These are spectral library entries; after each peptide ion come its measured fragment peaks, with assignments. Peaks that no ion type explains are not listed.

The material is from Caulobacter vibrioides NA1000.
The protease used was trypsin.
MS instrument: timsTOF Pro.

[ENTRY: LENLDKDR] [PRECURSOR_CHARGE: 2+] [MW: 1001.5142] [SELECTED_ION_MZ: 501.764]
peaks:
Peak: 215.138 / 3 a2+
Peak: 243.134 / 7 b2+
Peak: 290.145 / 2 y2+
Peak: 339.167 / 2 b3-H2O+
Peak: 357.178 / 8 b3+
Peak: 418.241 / 29 y3+
Peak: 492.763 / 2 p-H2O++
Peak: 516.240 / 3 y4-NH3+
Peak: 533.266 / 41 y4+
Peak: 646.351 / 29 y5+
Peak: 743.365 / 20 y6-NH3+
Peak: 760.395 / 83 y6+
Peak: 828.406 / 4 b7+
Peak: 871.424 / 19 y7-H2O+
Peak: 889.438 / 47 y7+
Peak: 1002.523 / 100 p+
END
Reliability: 99%